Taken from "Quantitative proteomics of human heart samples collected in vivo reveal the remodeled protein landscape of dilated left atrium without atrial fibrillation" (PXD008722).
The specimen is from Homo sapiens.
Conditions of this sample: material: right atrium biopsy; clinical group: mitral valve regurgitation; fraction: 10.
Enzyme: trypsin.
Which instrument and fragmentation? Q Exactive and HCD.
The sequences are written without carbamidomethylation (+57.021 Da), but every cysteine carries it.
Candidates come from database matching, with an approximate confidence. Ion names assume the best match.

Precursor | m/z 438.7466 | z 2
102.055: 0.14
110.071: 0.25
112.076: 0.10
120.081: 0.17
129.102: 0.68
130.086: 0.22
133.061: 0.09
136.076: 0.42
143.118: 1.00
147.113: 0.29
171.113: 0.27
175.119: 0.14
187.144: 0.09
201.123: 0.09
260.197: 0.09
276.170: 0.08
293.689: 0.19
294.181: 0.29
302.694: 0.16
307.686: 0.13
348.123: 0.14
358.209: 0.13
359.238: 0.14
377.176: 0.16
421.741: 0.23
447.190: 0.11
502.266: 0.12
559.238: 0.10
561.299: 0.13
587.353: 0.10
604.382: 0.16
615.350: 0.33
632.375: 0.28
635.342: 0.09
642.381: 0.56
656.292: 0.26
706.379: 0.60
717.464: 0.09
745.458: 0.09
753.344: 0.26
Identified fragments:
y(1) 147.113
y(2) 260.197
y(5) 635.342
y(6) 706.379
b(2) 171.113
y(1)-H2O 129.102
y(1)-NH3 130.086
y(6)-CH4SO 642.381
a(2) 143.118
internal AEM(ox) 348.123
internal VAEM(ox) 447.190
immonium E 102.055
Interpretation: AVAEM(ox)VLK
How sure: 0.65
Runners-up: VAAVEM(ox)LK 0.35
Precursor neutral mass: 875.479 Da